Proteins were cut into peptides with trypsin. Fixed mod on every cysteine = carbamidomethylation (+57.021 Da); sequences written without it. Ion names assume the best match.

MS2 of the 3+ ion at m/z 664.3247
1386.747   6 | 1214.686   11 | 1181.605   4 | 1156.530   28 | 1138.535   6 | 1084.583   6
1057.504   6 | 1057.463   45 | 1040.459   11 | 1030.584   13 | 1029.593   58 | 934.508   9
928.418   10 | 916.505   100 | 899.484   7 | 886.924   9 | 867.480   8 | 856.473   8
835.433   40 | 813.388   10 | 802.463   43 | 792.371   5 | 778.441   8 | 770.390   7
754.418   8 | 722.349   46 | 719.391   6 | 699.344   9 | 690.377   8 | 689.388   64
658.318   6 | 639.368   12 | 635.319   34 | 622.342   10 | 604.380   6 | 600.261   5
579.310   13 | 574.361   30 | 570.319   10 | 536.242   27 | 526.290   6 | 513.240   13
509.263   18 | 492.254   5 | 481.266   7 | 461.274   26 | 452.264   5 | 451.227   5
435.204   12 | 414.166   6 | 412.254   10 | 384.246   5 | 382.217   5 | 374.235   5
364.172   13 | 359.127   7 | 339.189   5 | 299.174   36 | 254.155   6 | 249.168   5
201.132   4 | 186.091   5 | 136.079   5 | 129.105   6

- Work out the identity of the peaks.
  364.172 -> y(3) +CGK, 435.204 -> y(4) +A, 536.242 -> y(5) +T, 635.319 -> y(6) +V, 722.349 -> y(7) +S, 835.433 -> y(8) +L, 934.508 -> y(9) +V, 513.240 -> b(5), 699.344 -> b(7) +SV, 813.388 -> b(8) +N, 928.418 -> b(9) +D, 1057.463 -> b(10) +E, 1156.530 -> b(11) +V, 916.505 -> y(9)-H2O, 1138.535 -> b(11)-H2O, 658.318 -> precursor-H2O³⁺

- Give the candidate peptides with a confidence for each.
  1. VPNAMSVNDEVLSVTACGK (confident)

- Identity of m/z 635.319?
  The ion at m/z 635.319 is y(6), corresponding to the last 6 residues (VTACGK), charge 1+.

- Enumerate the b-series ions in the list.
  b5, b7, b8, b9, b10 and b11.

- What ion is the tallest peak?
  mz=916.505; ion=y(9)-H2O; description=the last 9 residues (VLSVTACGK), charge 1+ after loss of water